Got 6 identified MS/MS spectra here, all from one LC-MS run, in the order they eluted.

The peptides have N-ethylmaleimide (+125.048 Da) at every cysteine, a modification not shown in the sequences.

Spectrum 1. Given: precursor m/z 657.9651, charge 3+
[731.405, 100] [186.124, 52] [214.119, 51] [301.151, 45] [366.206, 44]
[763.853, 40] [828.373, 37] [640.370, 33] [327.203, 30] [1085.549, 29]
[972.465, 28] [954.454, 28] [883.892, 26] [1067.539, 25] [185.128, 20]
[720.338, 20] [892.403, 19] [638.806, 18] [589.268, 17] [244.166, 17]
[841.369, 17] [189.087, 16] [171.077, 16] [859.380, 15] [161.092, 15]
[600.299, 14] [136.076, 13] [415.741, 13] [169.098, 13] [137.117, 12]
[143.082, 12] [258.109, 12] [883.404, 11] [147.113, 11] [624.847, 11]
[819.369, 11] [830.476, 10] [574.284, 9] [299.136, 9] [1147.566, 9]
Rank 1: STQESYEDSDVPETTRK (99%)
Annotation:
y1 147.11
y6 731.41
y6++ 366.21
y7 830.48
y7++ 415.74
y10 1147.57
y10++ 574.28
y11++ 638.81
y12++ 720.34
y13++ 763.85
y14++ 828.37
y15++ 892.40
b2 189.09
y14-H2O++ 819.37
y15-H2O++ 883.40
y15-NH3++ 883.89
b2-H2O 171.08
b3-H2O 299.14
a2 161.09
internal QE 258.11
Y immonium 136.08

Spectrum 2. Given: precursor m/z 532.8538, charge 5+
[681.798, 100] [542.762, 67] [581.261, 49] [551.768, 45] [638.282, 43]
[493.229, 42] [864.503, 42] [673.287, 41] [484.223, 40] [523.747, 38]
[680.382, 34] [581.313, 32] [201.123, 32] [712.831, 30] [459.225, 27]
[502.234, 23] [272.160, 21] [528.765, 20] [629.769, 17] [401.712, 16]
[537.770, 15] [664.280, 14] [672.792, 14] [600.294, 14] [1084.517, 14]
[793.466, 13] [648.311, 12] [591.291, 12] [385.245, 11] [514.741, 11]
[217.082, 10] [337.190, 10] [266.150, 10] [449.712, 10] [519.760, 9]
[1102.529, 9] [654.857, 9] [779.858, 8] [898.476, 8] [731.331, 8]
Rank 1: EVGNHLHESVPVSNDEDENRVER (90%)
Annotation:
y5++ 337.19
y6++ 401.71
y7++ 459.23
y8++ 523.75
y9++ 581.26
y10++ 638.28
y11++ 681.80
y12++ 731.33
y13++ 779.86
b9++ 502.23
b10 1102.53
b10++ 551.77
b11++ 600.29
y8-H2O++ 514.74
y10-NH3++ 629.77
y11-H2O++ 672.79
y11-NH3++ 673.29
b8-H2O++ 449.71
b9-H2O++ 493.23
b10-H2O 1084.52
b10-H2O++ 542.76
b11-H2O++ 591.29
a2 201.12
internal ES 217.08

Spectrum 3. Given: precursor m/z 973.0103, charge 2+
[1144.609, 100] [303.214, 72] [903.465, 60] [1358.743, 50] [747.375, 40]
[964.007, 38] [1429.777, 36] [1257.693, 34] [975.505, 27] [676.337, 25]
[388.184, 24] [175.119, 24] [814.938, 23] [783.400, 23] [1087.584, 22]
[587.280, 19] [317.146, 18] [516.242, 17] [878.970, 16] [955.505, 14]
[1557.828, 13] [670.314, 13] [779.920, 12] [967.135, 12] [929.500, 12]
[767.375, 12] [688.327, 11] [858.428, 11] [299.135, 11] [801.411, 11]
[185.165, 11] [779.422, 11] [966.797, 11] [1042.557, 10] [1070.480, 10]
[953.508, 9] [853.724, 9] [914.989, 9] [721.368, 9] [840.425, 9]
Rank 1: STQAQATLGLAGVAGGSGDKR (99%)
Annotation:
y1 175.12
y2 303.21
y7 676.34
y8 747.38
y10 903.47
y12 1087.58
y13 1144.61
y14 1257.69
y15 1358.74
y16 1429.78
y17 1557.83
y17++ 779.42
y18++ 814.94
y19++ 878.97
y20++ 929.50
b3 317.15
b4 388.18
b5 516.24
b6 587.28
b7 688.33
b8 801.41
b9 858.43
b11 1042.56
b3-H2O 299.14
b7-H2O 670.31
b8-H2O 783.40
b9-H2O 840.43
b10-H2O 953.51
prec-H2O++ 964.01
y17++ isotope 779.92

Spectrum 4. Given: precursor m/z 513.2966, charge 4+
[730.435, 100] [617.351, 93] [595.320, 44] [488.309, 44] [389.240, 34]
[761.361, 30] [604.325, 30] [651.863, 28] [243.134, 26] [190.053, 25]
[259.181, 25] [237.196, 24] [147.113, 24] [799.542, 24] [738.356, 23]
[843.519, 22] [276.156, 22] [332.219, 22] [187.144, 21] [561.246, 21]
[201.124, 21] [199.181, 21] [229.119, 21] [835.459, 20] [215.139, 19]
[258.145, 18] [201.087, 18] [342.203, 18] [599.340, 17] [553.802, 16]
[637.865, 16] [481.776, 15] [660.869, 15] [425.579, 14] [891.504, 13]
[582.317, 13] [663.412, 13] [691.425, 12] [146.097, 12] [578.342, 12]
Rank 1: AKHLGAIAEASGTLLEVLEK (99%)
Annotation:
y1 147.11
y2 276.16
y3 389.24
y4 488.31
y5 617.35
y6 730.44
y7 843.52
b6 578.34
b7 691.43
b9 891.50
b10++ 481.78
b12++ 553.80
b13++ 604.33
b14++ 660.87
y2-H2O 258.15
y5-H2O 599.34
b13-H2O++ 595.32
b14-H2O++ 651.86
internal TL-CO 187.14
internal AE 201.09
internal EV-CO 201.12
internal TL 215.14
internal EV 229.12
internal LE 243.13
internal LEV 342.20

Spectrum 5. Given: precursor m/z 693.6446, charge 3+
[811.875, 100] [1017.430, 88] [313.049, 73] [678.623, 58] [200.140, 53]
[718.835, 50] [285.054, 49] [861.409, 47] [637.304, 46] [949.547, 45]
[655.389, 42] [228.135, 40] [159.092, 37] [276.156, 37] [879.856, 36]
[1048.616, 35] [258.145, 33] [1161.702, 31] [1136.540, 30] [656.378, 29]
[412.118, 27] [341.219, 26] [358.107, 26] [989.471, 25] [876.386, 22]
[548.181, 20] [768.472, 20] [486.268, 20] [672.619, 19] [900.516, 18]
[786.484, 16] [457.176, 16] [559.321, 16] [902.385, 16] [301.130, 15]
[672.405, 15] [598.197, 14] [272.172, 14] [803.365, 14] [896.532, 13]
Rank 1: CEVWYHFLTCRDEK (99%)
Annotation:
y2 276.16
y6 876.39
y7 989.47
y8 1136.54
y9++ 637.30
y10++ 718.84
y11++ 811.88
y12++ 861.41
b2 358.11
b3 457.18
b12++ 902.39
y2-H2O 258.15
y11-NH3++ 803.37
W immonium 159.09

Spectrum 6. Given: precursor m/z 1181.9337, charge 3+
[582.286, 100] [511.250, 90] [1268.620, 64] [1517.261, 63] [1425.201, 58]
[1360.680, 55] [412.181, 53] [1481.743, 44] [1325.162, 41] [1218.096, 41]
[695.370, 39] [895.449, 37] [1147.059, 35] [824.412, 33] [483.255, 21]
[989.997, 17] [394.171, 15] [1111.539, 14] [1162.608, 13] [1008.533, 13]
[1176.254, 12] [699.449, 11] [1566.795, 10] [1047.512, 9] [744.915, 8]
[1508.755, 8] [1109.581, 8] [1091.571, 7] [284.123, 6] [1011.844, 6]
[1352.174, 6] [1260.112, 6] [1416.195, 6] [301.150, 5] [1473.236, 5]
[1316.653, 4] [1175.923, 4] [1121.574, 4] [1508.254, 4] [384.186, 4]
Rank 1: [Gln->pyro-Glu]-QATQVALEALTAAAQDNSSSDEKFRNDLLNIAR (90%)
Annotation:
y6 699.45
y12++ 744.92
y17++ 990.00
y18++ 1047.51
y19++ 1111.54
y20++ 1147.06
y22++ 1218.10
y23++ 1268.62
y24++ 1325.16
y25++ 1360.68
y26++ 1425.20
y27++ 1481.74
y28++ 1517.26
y29++ 1566.80
b3 284.12
b4 412.18
b5 511.25
b6 582.29
b7 695.37
b8 824.41
b9 895.45
b10 1008.53
b11 1109.58
y23-NH3++ 1260.11
y24-NH3++ 1316.65
y25-NH3++ 1352.17
y26-H2O++ 1416.20
y27-NH3++ 1473.24
y28-H2O++ 1508.25
y28-NH3++ 1508.76
b4-H2O 394.17
b11-H2O 1091.57
b12-H2O 1162.61
a4 384.19
a5 483.26
prec-H2O+++ 1175.92
prec-NH3+++ 1176.25
internal ATQ 301.15

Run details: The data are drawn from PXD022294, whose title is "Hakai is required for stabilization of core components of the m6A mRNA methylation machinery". The sample under study is from Drosophila melanogaster. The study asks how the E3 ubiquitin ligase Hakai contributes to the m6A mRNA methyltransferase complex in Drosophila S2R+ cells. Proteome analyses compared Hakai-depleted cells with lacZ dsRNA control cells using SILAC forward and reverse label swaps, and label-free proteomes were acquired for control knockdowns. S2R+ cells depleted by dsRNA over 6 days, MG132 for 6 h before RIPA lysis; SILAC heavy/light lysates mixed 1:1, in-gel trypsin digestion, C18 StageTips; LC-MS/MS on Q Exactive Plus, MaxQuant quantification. The sample: strain: S2R+; material: cells; silac mix: Hakai knockdown (heavy) vs lacZ control knockdown (light), forward. Digested with trypsin. The measurements used Q Exactive Plus as the mass spectrometer and HCD for fragmentation.